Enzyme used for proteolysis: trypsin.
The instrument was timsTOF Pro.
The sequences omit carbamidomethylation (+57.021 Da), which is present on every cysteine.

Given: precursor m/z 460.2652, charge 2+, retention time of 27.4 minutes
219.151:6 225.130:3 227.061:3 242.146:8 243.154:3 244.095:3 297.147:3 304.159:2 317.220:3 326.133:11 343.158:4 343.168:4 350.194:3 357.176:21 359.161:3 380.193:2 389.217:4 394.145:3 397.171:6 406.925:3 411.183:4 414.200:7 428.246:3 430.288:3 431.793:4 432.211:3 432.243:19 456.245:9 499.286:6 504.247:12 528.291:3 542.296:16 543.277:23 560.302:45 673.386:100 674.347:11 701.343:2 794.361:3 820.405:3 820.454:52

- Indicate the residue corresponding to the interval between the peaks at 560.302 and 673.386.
  Delta = 113.084; match: leucine or isoleucine (L/I) (residue mass 113.084).

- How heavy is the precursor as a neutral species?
  Multiplying (m/z − 1.00728) by 2 gives a neutral mass of 918.516 Da.

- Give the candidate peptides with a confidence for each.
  {"VFIQDVAK": 0.99}

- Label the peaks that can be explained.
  {"a2": 219.151, "y3": 317.220, "int QDV": 343.158, "int IQD": 357.176, "int FIQ": 389.217, "int QDVA": 414.200, "y4": 432.243, "int IQDV": 456.245, "int FIQD": 504.247, "y5-H2O": 542.296, "y5-NH3": 543.277, "y5": 560.302, "y6": 673.386, "y7": 820.454}

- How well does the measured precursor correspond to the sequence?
  m/z (calc) = 460.2660; error = -1.8 ppm.

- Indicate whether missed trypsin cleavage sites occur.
  No missed sites.

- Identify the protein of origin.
  Type II secretion pathway protein D (pulD, A0A0H3C3Y1), residues 46 to 53.